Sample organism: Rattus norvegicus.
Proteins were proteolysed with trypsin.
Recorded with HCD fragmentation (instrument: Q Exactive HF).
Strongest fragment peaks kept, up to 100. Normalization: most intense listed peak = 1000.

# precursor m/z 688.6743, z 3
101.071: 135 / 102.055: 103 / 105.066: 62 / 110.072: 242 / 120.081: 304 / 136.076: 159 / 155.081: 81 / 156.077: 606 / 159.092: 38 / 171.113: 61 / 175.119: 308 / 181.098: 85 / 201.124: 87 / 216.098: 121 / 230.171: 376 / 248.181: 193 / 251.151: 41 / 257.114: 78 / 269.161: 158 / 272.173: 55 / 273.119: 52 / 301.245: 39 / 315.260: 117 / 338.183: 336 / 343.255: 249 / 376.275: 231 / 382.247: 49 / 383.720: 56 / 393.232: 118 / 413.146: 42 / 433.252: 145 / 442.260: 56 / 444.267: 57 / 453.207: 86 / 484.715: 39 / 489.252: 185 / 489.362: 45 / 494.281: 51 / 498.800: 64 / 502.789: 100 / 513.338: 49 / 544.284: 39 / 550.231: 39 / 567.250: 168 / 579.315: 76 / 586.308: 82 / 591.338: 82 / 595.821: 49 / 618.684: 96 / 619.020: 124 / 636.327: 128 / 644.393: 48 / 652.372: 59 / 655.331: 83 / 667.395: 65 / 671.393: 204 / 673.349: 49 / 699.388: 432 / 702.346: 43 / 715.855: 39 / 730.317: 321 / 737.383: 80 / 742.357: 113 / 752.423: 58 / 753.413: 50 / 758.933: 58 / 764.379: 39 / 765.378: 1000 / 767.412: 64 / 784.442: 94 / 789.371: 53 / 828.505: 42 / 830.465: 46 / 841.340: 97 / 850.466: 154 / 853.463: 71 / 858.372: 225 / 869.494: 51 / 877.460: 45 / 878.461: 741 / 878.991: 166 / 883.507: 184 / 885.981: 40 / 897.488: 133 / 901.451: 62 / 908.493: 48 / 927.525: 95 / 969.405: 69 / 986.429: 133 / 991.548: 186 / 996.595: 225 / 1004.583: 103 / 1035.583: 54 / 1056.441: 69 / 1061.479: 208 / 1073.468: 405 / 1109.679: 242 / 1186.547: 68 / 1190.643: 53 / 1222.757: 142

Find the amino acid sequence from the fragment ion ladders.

Converting the precursor at m/z 688.6743 (3+) to neutral mass gives 2063.001 Da.

y ladder, read from the C-terminal end, beginning with water plus a proton (19.018):
y1 175.119: +156.101 = R
y3 453.207: +278.088 = a gap (could be D + Y, or M + M(+15.99), in either order)
y4 567.250: +114.043 = N
y5 730.317: +163.067 = Y
y6 858.372: +128.055 = Q
y7 986.429: +128.057 = Q
y8 1073.468: +87.039 = S
y9 1186.547: +113.079 = L/I
From the last y ion to the whole peptide (MH+): 877.46 = residues left unassigned

b ions in order from the N-terminus, measured from a proton (1.007):
b1 393.232: +392.225 = Y with the terminal +229.16
b2 579.315: +186.083 = W
b3 636.327: +57.012 = G
b4 765.378: +129.051 = E
b5 878.461: +113.083 = L/I
b6 991.548: +113.087 = L/I

What the steps support is (tmt)-YWGELLSQQYN[gap 278.088]R; they leave the rest open. Each L may be isoleucine.

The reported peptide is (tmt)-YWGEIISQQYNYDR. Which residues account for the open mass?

YD weighs 278.090, for the gap of 278.088.
Its calculated mass is 2062.995 Da, and the precursor gives 2063.001.

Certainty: near certain
Ion assignments: {"101.07": "Q immonium", "102.06": "E immonium", "136.08": "Y immonium", "159.09": "W immonium", "175.12": "y(1)", "230.17": "whole tag", "273.12": "y(2)-NH3", "393.23": "b(1)", "453.21": "y(3)", "484.72": "y(7)-H2O^2", "550.23": "y(4)-NH3", "567.25": "y(4)", "579.32": "b(2)", "636.33": "b(3)", "730.32": "y(5)", "737.38": "a(4)", "765.38": "b(4)", "841.34": "y(6)-NH3", "850.47": "a(5)", "858.37": "y(6)", "878.46": "b(5)", "969.41": "y(7)-NH3", "986.43": "y(7)", "991.55": "b(6)", "1056.44": "y(8)-NH3", "1073.47": "y(8)", "1186.55": "y(9)"}
Likely also present: (tmt)-DSGPLPTPPGVSLLGEPPK(tmt)DYR/4 at m/z 688.38, with y(2) 338.18, b(3) 489.25, b(5) 699.39, b(7) 897.49, y(8) 1190.64